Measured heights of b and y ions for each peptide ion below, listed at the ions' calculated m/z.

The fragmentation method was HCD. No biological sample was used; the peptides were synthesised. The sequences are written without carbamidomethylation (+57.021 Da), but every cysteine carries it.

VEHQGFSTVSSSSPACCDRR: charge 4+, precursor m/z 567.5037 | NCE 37
```text
- 175.119 = 158 y1
- 229.118 = 20 b2
- 331.220 = 191 y2
- 366.177 = 89 b3
- 419.176 = 25 y6^2
- 467.703 = 155 y7^2
- 493.241 = 15 b9^2
- 494.236 = 66 b4
- 511.219 = 85 y8^2
- 551.257 = 70 b5
- 554.735 = 182 y9^2
- 598.251 = 294 y10^2
- 641.767 = 999 y11^2
- 691.301 = 141 y12^2
- 698.326 = 140 b6
- 741.825 = 27 y13^2
- 751.350 = 18 b15^2
- 785.341 = 78 y14^2
- 785.358 = 78 b7
- 831.365 = 22 b16^2
- 886.405 = 64 b8
```

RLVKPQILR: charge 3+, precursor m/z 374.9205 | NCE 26
```text
- 175.119 = 147 y1
- 270.192 = 81 b2
- 288.203 = 172 y2
- 297.708 = 167 b5^2
- 313.703 = 999 y5^2
- 361.737 = 27 b6^2
- 377.750 = 71 y6^2
- 401.287 = 541 y3
- 418.279 = 85 b7^2
- 427.285 = 29 y7^2
- 474.821 = 32 b8^2
- 483.827 = 131 y8^2
- 497.356 = 826 b4
- 529.346 = 435 y4
- 626.398 = 679 y5
- 722.467 = 18 b6
- 754.493 = 44 y6
- 853.562 = 38 y7
```

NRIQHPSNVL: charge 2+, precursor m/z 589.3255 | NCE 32
```text
- 132.102 = 6 y1
- 231.170 = 29 y2
- 271.151 = 36 b2
- 325.180 = 98 b5^2
- 345.213 = 15 y3
- 373.706 = 30 b6^2
- 384.235 = 27 b3
- 417.222 = 172 b7^2
- 432.245 = 9 y4
- 474.244 = 643 b8^2
- 512.294 = 203 b4
- 523.778 = 377 b9^2
- 529.298 = 183 y5
- 649.353 = 999 b5
- 666.357 = 29 y6
- 746.406 = 10 b6
- 833.438 = 16 b7
- 907.500 = 7 y8
- 947.481 = 60 b8
- 1046.549 = 5 b9
```

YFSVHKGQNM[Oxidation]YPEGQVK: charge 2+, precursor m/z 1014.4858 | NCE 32
```text
- 147.113 = 51 y1
- 246.181 = 103 y2
- 311.139 = 239 b2
- 398.171 = 196 b3
- 431.261 = 403 y4
- 560.304 = 54 y5
- 634.298 = 406 b5
- 657.357 = 999 y6
- 762.393 = 600 b6
- 766.370 = 354 y13^2
- 815.904 = 75 y14^2
- 820.420 = 221 y7
- 891.899 = 197 b15^2
- 941.433 = 296 b16^2
- 947.473 = 202 b8
- 1266.578 = 366 y11
- 1371.615 = 175 b11
- 1394.673 = 101 y12
```

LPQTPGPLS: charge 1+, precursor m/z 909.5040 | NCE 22
```text
- 211.144 = 10 b2
- 316.187 = 22 y3
- 339.203 = 11 b3
- 373.208 = 9 y4
- 440.250 = 170 b4
- 470.261 = 999 y5
- 537.303 = 15 b5
- 571.309 = 138 y6
- 594.325 = 65 b6
- 691.377 = 8 b7
- 699.367 = 50 y7
- 796.420 = 77 y8
- 804.461 = 155 b8
```

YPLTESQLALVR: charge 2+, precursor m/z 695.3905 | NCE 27
```text
- 175.119 = 98 y1
- 261.123 = 316 b2
- 274.187 = 51 y2
- 374.207 = 146 b3
- 387.271 = 89 y3
- 458.309 = 106 y4
- 475.255 = 93 b4
- 508.790 = 21 y9^2
- 565.332 = 43 y10^2
- 571.393 = 91 y5
- 604.298 = 67 b5
- 613.859 = 999 y11^2
- 691.330 = 18 b6
- 699.451 = 85 y6
- 786.483 = 366 y7
- 819.388 = 10 b7
- 915.526 = 396 y8
- 932.472 = 24 b8
- 1003.509 = 31 b9
- 1016.573 = 844 y9
- 1116.594 = 10 b10
- 1129.658 = 533 y10
- 1215.662 = 19 b11
- 1226.710 = 84 y11
```

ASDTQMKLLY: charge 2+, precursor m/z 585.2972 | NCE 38
```text
- 159.076 = 209 b2
- 182.081 = 999 y1
- 274.103 = 90 b3
- 295.165 = 173 y2
- 334.196 = 55 y5^2
- 375.151 = 144 b4
- 408.249 = 8 y3
- 503.210 = 134 b5
- 536.344 = 92 y4
- 634.250 = 119 b6
- 667.385 = 108 y5
- 762.345 = 46 b7
- 795.443 = 15 y6
- 875.429 = 222 b8
- 896.491 = 8 y7
- 988.513 = 36 b9
- 1011.518 = 6 y8
```

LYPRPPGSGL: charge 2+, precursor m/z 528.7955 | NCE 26
```text
- 132.102 = 14 y1
- 189.123 = 17 y2
- 276.155 = 3 y3
- 277.155 = 149 b2
- 390.722 = 572 y8^2
- 391.221 = 179 b7^2
- 463.248 = 6 b9^2
- 472.253 = 38 y9^2
- 527.282 = 77 y6
- 530.309 = 14 b4
- 683.383 = 18 y7
- 780.436 = 999 y8
- 781.436 = 323 b7
- 868.468 = 13 b8
- 925.489 = 9 b9
- 943.500 = 14 y9
```

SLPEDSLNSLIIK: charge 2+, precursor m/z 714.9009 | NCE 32
```text
- 147.113 = 74 y1
- 201.123 = 59 b2
- 260.197 = 102 y2
- 373.281 = 47 y3
- 486.365 = 20 y4
- 542.246 = 25 b5
- 573.397 = 35 y5
- 614.843 = 999 y11^2
- 671.385 = 9 y12^2
- 687.440 = 90 y6
- 800.524 = 49 y7
- 856.405 = 57 b8
- 887.556 = 99 y8
- 1002.583 = 317 y9
- 1131.626 = 173 y10
- 1228.678 = 182 y11
```

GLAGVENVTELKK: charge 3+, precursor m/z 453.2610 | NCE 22
```text
- 147.113 = 8 y1
- 171.113 = 144 b2
- 242.150 = 24 b3
- 275.208 = 6 y2
- 299.171 = 3 b4
- 309.695 = 3 y5^2
- 359.229 = 1 y6^2
- 388.292 = 6 y3
- 398.240 = 3 b5
- 416.250 = 3 y7^2
- 480.772 = 34 y8^2
- 517.334 = 7 y4
- 527.282 = 1 b6
- 530.306 = 37 y9^2
- 558.817 = 245 y10^2
- 594.335 = 999 y11^2
- 618.382 = 30 y5
- 641.325 = 3 b7
- 717.451 = 7 y6
- 831.493 = 16 y7
- 960.536 = 17 y8
- 1059.604 = 1 y9
```

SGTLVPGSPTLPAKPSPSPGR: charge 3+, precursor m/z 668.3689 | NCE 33
```text
- 145.061 = 23 b2
- 175.119 = 123 y1
- 246.108 = 173 b3
- 329.193 = 21 y3
- 349.185 = 15 y7^2
- 359.193 = 234 b4
- 413.233 = 55 y8^2
- 458.261 = 97 b5
- 497.277 = 51 y10^2
- 513.278 = 28 y5
- 600.310 = 19 y6
- 652.870 = 214 y13^2
- 653.872 = 28 b14^2
- 696.386 = 51 y14^2
- 697.363 = 207 y7
- 699.367 = 20 b8
- 724.896 = 52 y15^2
- 773.423 = 999 y16^2
- 796.420 = 45 b9
- 822.957 = 63 y17^2
- 825.458 = 34 y8
- 897.468 = 28 b10
- 993.548 = 331 y10
- 1106.632 = 28 y11
- 1304.732 = 30 y13
```

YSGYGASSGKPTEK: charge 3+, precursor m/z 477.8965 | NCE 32
```text
- 147.113 = 220 y1
- 237.632 = 13 y4^2
- 251.103 = 392 b2
- 276.155 = 100 y2
- 308.124 = 150 b3
- 330.190 = 26 y6^2
- 373.706 = 121 y7^2
- 377.203 = 81 y3
- 417.222 = 335 y8^2
- 452.740 = 209 y9^2
- 474.256 = 931 y4
- 481.251 = 999 y10^2
- 562.783 = 434 y11^2
- 591.293 = 673 y12^2
- 602.351 = 75 y5
- 634.810 = 767 y13^2
- 659.372 = 337 y6
- 746.404 = 453 y7
- 833.436 = 906 y8
- 904.473 = 249 y9
- 961.495 = 706 y10
- 1124.558 = 24 y11
```

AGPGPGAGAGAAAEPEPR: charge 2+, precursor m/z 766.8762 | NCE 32
```text
- 129.066 = 13 b2
- 175.119 = 34 y1
- 226.119 = 121 b3
- 272.172 = 537 y2
- 283.140 = 229 b4
- 380.193 = 182 b5
- 401.214 = 9 y3
- 437.214 = 125 b6
- 449.225 = 6 y9^2
- 498.267 = 495 y4
- 508.251 = 166 b7
- 513.254 = 5 y11^2
- 565.273 = 42 b8
- 577.283 = 7 y13^2
- 625.810 = 666 y14^2
- 627.310 = 89 y5
- 636.310 = 71 b9
- 654.321 = 135 y15^2
- 693.331 = 19 b10
- 698.347 = 137 y6
- 702.847 = 999 y16^2
- 731.358 = 130 y17^2
- 764.369 = 21 b11
- 769.384 = 204 y7
- 835.406 = 15 b12
- 840.421 = 107 y8
- 897.442 = 422 y9
- 906.443 = 12 b13
- 968.480 = 170 y10
- 1025.501 = 647 y11
- 1035.485 = 22 b14
- 1096.538 = 161 y12
- 1153.560 = 132 y13
- 1250.612 = 243 y14
- 1307.634 = 174 y15
- 1404.687 = 7 y16
```